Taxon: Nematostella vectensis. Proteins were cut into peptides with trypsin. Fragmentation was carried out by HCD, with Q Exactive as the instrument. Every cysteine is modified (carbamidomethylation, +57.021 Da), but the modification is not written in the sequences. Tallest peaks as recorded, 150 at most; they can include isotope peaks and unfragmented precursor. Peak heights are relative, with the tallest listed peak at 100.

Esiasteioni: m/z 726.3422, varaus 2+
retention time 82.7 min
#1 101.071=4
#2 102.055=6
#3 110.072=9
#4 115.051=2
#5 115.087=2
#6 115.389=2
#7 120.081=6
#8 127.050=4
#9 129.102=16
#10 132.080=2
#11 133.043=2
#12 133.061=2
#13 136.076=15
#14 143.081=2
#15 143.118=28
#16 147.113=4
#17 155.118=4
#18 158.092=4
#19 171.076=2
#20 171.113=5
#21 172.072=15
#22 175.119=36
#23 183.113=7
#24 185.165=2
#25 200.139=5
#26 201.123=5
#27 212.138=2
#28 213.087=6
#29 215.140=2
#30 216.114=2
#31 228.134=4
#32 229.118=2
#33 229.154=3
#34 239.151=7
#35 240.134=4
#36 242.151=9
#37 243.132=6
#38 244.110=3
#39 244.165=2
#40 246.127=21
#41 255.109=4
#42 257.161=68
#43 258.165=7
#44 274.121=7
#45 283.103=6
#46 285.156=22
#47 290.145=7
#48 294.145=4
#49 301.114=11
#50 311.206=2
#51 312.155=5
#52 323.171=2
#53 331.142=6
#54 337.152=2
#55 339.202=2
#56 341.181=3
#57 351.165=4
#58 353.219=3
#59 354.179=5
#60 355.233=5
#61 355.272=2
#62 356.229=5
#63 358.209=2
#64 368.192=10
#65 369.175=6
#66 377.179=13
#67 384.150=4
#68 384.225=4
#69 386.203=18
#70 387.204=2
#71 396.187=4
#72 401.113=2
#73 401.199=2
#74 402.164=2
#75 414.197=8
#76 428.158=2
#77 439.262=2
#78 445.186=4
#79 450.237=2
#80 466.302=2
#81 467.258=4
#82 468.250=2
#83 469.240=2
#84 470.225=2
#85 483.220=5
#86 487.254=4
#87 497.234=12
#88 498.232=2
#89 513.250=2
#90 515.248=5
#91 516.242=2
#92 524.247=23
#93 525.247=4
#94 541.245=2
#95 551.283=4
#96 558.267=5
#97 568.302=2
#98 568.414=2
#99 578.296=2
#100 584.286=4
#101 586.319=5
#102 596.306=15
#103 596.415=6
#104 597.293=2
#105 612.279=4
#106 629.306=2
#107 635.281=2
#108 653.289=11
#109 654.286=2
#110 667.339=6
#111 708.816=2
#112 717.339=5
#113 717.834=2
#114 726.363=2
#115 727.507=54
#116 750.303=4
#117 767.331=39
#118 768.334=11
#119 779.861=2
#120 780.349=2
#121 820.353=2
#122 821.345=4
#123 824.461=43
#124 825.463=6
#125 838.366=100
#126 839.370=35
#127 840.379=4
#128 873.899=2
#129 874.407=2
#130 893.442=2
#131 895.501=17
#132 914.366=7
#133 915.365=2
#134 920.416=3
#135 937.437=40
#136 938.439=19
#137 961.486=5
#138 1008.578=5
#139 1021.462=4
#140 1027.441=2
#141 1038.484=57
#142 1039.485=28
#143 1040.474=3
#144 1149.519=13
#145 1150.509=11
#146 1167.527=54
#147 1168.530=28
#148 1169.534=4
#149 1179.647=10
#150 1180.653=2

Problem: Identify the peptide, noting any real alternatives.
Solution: GGGIETVANEFSDR
Confidence: 99%

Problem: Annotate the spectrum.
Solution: imm. E 102.06; b2+ 115.05; imm. F 120.08; int. GI-CO 143.12; y1-NH3+ 158.09; int. GI 171.11; b3+ 172.07; y1+ 175.12; int. TV-H2O 183.11; int. TV 201.12; int. IE-CO 215.14; int. GGI 228.13; int. IE 243.13; a4+ 257.16; a4+ isotope 258.17; b4+ 285.16; y2+ 290.15; y3+ 377.18; a5+ 386.20; a5+ isotope 387.20; b5-H2O+ 396.19; b5+ 414.20; a6+ 487.25; b6-H2O+ 497.23; b6+ 515.25; y4+ 524.25; y4+ isotope 525.25; b7-H2O+ 596.31; y5-H2O+ 635.28; y5+ 653.29; b8-H2O+ 667.34; prec-H2O++ 717.34; y6-NH3+ 750.30; y6+ 767.33; y6+ isotope 768.33; y7-H2O+ 820.35; y7-NH3+ 821.35; y7+ 838.37; y7+ isotope 839.37; y7+ 2nd isotope 840.38; y8-NH3+ 920.42; y8+ 937.44; y8+ isotope 938.44; y9-NH3+ 1021.46; y9+ 1038.48; y9+ isotope 1039.49; y10-H2O+ 1149.52; y10+ 1167.53; y10+ isotope 1168.53; y10+ 2nd isotope 1169.53

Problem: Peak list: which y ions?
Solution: y1, y2, y3, y4, y5, y6, y7, y8, y9 and y10.

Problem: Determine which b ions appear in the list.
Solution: b2, b3, b4, b5 and b6.

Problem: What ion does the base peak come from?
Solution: You are looking at y7+ at m/z 838.366, which corresponds to the last 7 residues (ANEFSDR), charge 1+.